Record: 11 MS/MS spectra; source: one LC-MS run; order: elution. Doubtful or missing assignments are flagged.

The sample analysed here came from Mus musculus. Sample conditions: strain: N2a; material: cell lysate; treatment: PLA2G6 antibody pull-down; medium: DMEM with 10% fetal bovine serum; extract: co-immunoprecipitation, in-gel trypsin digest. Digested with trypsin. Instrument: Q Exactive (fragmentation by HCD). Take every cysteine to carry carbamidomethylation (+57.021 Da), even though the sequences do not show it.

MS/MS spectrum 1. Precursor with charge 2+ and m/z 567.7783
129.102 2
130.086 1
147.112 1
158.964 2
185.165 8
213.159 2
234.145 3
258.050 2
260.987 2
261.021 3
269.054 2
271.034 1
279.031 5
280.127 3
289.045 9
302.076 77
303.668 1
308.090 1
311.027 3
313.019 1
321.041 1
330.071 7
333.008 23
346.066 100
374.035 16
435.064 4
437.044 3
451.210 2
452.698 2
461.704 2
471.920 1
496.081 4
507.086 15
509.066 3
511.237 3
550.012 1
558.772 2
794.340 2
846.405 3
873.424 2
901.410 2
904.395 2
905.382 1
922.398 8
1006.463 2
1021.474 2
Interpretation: LVQEQGSHSK with a sodium ion in place of a proton (+21.982 Da) (unlocalised)
Confidence: 40%
Also possible: none
Ion assignments: 147.11 -> y1, 234.15 -> y2, 794.34 -> y7, 922.40 -> y8, 461.70 -> y8++, 1021.47 -> y9, 511.24 -> y9++, 213.16 -> b2, 901.41 -> b8, 451.21 -> b8++, 129.10 -> y1-H2O, 130.09 -> y1-NH3, 904.40 -> y8-H2O, 452.70 -> y8-H2O++, 185.17 -> a2, 873.42 -> a8, 558.77 -> precursor-H2O++

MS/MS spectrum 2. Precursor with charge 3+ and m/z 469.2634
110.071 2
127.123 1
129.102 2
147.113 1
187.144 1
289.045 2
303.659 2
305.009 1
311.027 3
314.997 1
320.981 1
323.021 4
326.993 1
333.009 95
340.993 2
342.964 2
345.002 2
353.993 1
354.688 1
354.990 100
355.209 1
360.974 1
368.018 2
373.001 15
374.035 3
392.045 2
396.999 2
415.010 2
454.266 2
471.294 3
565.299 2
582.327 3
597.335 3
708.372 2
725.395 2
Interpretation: (+26.02)-KLDAQVQELHAK
Confidence: 30%
Also possible: none
Ion assignments: 147.11 -> y1, 355.21 -> y3, 597.34 -> y5, 725.40 -> y6, 454.27 -> b4, 582.33 -> b5, 129.10 -> y1-H2O, 708.37 -> y6-NH3, 354.69 -> y6-NH3++, 565.30 -> b5-NH3, 127.12 -> a1, 110.07 -> imm(H)

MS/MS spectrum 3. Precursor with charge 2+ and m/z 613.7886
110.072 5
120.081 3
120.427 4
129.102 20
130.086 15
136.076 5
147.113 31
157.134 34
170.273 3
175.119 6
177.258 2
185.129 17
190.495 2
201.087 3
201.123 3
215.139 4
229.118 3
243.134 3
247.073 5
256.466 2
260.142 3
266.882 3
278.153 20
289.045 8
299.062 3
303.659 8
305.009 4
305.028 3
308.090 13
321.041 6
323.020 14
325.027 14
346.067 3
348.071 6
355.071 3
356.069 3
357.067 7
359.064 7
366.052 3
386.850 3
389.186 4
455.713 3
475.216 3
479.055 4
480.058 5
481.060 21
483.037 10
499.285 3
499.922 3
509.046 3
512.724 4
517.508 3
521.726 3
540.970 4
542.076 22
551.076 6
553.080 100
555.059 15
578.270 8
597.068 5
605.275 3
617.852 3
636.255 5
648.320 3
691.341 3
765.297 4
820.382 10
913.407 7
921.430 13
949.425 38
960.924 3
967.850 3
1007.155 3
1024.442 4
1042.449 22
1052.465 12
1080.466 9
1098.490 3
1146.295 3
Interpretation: ALEQQVEEMK plus a sodium ion in place of a proton (+21.982 Da), site not determined
Confidence: 90%
Also possible: none
Ion assignments: 147.11 -> y1, 278.15 -> y2, 1042.45 -> y8, 521.73 -> y8++, 578.27 -> y9++, 185.13 -> b2, 691.34 -> b6, 820.38 -> b7, 949.43 -> b8, 1080.47 -> b9, 129.10 -> y1-H2O, 130.09 -> y1-NH3, 260.14 -> y2-H2O, 389.19 -> y3-H2O, 1024.44 -> y8-H2O, 512.72 -> y8-H2O++, 157.13 -> a2, 921.43 -> a8, 1052.47 -> a9, 605.28 -> precursor-NH3++

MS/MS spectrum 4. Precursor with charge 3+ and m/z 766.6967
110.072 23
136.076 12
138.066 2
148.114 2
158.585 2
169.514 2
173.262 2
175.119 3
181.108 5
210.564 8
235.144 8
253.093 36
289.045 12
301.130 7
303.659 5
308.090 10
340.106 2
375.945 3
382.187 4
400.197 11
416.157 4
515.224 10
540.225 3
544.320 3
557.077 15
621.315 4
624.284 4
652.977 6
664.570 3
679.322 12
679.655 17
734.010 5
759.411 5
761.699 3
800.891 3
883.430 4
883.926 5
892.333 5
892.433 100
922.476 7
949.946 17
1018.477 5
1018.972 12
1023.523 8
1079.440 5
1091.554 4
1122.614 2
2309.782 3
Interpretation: VYHDPSTQEPVTYSQLQQR plus a sodium ion in place of a proton (+21.982 Da), site not determined
Confidence: 90%
Also possible: none
Ion assignments: 175.12 -> y1, 544.32 -> y4, 759.41 -> y6, 922.48 -> y7, 1023.52 -> y8, 892.43 -> y15++, 949.95 -> y16++, 1018.48 -> y17++, 679.32 -> y17+++, 400.20 -> b3, 515.22 -> b4, 1079.44 -> b9, 540.23 -> b9++, 883.43 -> y15-H2O++, 883.93 -> y15-NH3++, 382.19 -> b3-H2O, 235.14 -> a2, 253.09 -> internal-HD, 301.13 -> internal-YH, 416.16 -> internal-YHD, 110.07 -> imm(H), 136.08 -> imm(Y), 679.66 -> y17+++ M+1

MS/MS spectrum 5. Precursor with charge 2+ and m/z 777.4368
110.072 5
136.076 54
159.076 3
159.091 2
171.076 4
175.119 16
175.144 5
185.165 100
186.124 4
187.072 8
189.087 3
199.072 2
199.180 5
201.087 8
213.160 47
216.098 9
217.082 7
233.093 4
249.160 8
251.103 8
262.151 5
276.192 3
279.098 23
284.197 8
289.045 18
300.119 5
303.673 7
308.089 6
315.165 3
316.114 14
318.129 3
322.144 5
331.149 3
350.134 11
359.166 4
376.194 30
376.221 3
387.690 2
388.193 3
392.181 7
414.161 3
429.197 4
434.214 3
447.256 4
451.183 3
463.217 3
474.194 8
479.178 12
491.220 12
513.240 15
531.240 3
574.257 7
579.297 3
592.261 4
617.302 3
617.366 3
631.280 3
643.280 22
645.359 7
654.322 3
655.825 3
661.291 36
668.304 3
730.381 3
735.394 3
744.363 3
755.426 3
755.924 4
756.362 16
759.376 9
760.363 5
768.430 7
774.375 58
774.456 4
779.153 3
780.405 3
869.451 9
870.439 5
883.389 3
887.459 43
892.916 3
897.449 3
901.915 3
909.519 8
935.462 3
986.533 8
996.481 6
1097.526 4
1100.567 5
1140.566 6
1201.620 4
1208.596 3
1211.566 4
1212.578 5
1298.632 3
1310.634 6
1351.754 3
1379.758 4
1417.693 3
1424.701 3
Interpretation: no peptide assigned

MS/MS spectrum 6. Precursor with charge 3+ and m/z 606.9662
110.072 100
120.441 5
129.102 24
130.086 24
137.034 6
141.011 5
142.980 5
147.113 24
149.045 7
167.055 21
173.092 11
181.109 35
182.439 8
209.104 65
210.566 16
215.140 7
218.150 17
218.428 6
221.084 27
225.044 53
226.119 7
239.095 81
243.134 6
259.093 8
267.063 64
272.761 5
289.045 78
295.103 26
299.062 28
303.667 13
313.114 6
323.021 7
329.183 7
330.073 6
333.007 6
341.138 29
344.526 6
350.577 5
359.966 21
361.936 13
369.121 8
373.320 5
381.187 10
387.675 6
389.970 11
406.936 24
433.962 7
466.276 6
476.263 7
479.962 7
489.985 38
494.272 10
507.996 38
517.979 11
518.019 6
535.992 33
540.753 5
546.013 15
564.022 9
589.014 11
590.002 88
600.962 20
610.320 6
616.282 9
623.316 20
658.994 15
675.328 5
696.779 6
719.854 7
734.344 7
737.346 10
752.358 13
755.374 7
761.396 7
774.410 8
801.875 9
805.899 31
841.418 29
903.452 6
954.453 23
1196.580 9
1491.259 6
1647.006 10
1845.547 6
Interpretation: HATALEELSEQLEQAK with a sodium ion in place of a proton (+21.982 Da) (unlocalised)
Confidence: 90%
Also possible: none
Ion assignments: 147.11 -> y1, 218.15 -> y2, 610.32 -> y5, 954.45 -> y8, 1196.58 -> y10, 719.85 -> y12++, 755.37 -> y13++, 805.90 -> y14++, 841.42 -> y15++, 209.10 -> b2, 381.19 -> b4, 494.27 -> b5, 623.32 -> b6, 752.36 -> b7, 737.35 -> b13++, 129.10 -> y1-H2O, 130.09 -> y1-NH3, 329.18 -> y3-NH3, 476.26 -> b5-H2O, 734.34 -> b7-H2O, 181.11 -> a2, 466.28 -> a5, 600.96 -> precursor-H2O+++, 110.07 -> imm(H)

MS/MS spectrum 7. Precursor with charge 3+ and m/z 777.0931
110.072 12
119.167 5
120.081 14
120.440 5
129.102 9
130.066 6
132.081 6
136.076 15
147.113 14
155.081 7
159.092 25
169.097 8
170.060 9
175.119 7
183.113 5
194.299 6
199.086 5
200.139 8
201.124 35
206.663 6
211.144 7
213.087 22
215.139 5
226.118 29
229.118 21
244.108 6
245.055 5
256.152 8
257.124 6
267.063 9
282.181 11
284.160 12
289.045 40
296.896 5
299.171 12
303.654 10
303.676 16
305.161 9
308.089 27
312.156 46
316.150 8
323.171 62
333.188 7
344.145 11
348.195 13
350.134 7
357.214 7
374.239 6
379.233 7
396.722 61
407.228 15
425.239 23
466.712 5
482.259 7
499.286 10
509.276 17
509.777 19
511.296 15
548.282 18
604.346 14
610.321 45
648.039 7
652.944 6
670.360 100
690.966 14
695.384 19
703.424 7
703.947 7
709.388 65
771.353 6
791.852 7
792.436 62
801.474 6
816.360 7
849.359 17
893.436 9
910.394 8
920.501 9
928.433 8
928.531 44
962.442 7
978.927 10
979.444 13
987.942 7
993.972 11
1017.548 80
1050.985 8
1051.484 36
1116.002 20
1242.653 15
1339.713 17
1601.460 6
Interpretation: (+26.02)-EGVLGQVPLAPPQPGAPPSPAPAR
Confidence: 90%
Also possible: none
Precursor mass error: -0.7 ppm; Explained intensity: 56%; Stretches of unproven order: E1-G2, P8-A10, P12-Q13, G15-A16, P18-S19, P20-A23
Ion assignments: 175.12 -> y1, 511.30 -> y5, 256.15 -> y5++, 695.38 -> y7, 348.20 -> y7++, 792.44 -> y8, 396.72 -> y8++, 920.50 -> y10, 1017.55 -> y11, 509.28 -> y11++, 1242.65 -> y13, 1339.71 -> y14, 670.36 -> y14++, 213.09 -> b2, 312.16 -> b3, 425.24 -> b4, 482.26 -> b5, 610.32 -> b6, 709.39 -> b7, 407.23 -> b4-H2O, 284.16 -> a3, 155.08 -> internal-PG, 169.10 -> internal-AP, 211.14 -> internal-PL, 226.12 -> internal-PQ, 282.18 -> internal-PLA, 299.17 -> internal-LGQ, 323.17 -> internal-PPQ, 379.23 -> internal-PLAP, 548.28 -> internal-PPQPGA, 604.35 -> internal-PLAPPQ, 509.78 -> y11++ M+1

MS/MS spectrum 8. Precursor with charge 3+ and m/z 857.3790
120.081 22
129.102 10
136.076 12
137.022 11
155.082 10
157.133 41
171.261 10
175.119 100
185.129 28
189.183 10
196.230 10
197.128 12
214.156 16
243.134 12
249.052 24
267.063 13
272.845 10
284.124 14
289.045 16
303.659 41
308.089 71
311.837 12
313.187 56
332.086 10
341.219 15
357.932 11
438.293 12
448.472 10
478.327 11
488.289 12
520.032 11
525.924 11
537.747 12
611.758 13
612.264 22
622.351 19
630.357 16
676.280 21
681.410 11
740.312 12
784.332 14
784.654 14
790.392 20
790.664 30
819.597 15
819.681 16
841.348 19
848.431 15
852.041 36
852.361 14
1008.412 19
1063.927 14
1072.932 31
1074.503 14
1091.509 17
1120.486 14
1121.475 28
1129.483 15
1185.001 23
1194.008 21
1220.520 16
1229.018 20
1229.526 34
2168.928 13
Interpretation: IAQLEEELEEEQSNMELLNDR + a calcium ion in place of two protons (+37.947 Da) (site open)
Confidence: 40%
Also possible: none
Ion assignments: 175.12 -> y1, 630.36 -> y5, 1091.51 -> y9, 1008.41 -> y16++, 1072.93 -> y17++, 1129.48 -> y18++, 1229.02 -> y20++, 819.68 -> y20+++, 185.13 -> b2, 313.19 -> b3, 537.75 -> y9-NH3++, 1063.93 -> y17-H2O++, 1185.00 -> y19-NH3++, 1220.52 -> y20-NH3++, 157.13 -> a2, 341.22 -> internal-LLN, 1229.53 -> y20++ M+1

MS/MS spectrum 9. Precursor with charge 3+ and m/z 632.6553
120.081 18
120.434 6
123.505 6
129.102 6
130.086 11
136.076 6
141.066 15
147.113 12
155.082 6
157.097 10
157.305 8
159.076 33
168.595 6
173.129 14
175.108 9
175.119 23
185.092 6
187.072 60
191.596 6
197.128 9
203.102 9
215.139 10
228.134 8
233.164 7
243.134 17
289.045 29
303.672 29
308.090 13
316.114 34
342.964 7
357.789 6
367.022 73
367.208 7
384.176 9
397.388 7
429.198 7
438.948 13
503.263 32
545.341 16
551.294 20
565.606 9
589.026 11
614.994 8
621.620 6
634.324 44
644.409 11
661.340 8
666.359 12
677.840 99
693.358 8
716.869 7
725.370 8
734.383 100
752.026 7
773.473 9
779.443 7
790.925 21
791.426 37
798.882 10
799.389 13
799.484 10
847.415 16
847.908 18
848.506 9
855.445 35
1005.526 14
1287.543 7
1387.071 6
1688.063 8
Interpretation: GEELLSPLNLEQAAYAR + a sodium ion in place of a proton (+21.982 Da) (site open)
Confidence: 40%
Also possible: none
Ion assignments: 175.12 -> y1, 551.29 -> y5, 634.32 -> y11++, 677.84 -> y12++, 734.38 -> y13++, 790.93 -> y14++, 855.45 -> y15++, 187.07 -> b2, 316.11 -> b3, 429.20 -> b4, 725.37 -> y13-H2O++, 159.08 -> a2, 157.10 -> internal-SP-CO, 185.09 -> internal-SP, 215.14 -> internal-EL-CO, 228.13 -> internal-LN, 243.13 -> internal-EL, 136.08 -> imm(Y), 791.43 -> y14++ M+1

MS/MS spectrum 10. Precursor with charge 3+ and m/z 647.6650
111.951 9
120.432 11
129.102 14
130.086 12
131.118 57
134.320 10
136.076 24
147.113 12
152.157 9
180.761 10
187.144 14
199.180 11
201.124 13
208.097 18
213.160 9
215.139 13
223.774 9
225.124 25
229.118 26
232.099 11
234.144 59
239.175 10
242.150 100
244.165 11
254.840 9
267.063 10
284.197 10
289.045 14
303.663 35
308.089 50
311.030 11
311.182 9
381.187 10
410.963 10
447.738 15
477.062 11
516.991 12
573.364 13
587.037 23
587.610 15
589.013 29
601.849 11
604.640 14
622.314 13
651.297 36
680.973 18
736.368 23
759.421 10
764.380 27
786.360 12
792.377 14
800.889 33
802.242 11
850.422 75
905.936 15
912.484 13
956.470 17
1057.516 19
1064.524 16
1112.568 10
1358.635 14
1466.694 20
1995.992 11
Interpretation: unassigned

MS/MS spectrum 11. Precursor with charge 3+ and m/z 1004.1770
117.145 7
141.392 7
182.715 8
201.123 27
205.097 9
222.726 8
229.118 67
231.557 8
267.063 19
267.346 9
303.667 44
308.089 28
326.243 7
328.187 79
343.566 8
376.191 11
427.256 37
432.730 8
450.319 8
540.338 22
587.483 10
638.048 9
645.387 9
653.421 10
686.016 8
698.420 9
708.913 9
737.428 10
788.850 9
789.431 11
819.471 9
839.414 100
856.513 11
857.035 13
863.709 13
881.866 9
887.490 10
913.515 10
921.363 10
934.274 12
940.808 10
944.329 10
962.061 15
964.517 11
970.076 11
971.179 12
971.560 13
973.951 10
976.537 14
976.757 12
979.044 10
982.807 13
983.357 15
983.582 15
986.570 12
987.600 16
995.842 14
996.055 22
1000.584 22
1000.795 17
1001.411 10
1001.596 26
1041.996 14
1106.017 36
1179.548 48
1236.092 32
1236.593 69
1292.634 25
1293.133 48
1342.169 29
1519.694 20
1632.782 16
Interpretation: DLVVLLFETALLSSGFSLEDPQTHSNR, carrying a sodium ion in place of a proton (+21.982 Da) at an undetermined site
Confidence: 40%
Also possible: none
Ion assignments: 376.19 -> y3, 839.41 -> y7, 1106.02 -> y20++, 1179.55 -> y21++, 1236.09 -> y22++, 1292.63 -> y23++, 1342.17 -> y24++, 229.12 -> b2, 328.19 -> b3, 427.26 -> b4, 540.34 -> b5, 653.42 -> b6, 201.12 -> a2, 326.24 -> internal-VLL, 1236.59 -> y22++ M+1, 1293.13 -> y23++ M+1